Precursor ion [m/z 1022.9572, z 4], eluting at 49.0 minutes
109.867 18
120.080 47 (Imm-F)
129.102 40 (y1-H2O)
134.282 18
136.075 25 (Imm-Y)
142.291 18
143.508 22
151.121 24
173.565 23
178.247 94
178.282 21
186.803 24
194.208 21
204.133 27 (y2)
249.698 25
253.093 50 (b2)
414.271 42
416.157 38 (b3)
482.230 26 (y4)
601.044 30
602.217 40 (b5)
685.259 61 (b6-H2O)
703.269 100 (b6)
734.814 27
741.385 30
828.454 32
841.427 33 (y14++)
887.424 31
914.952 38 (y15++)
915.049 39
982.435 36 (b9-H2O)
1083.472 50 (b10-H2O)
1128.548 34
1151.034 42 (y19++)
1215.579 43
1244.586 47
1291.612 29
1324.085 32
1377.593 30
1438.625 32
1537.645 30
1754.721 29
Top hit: DHYEGTPLSTLNDC(cam)GQGNWDM(ox)PYRPTPLVFEYN(deam)GK 80%; else none of these 20%
Measured neutral mass: 4087.800 Da

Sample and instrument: Species: Prevotella intermedia ATCC 25611 = DSM 20706. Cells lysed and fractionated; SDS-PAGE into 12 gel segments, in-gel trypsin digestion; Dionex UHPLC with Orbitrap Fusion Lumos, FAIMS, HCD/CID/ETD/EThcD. The sample: strain: ATCC 25611. Peptides were produced with trypsin as the protease. These spectra were measured on Orbitrap Fusion Lumos.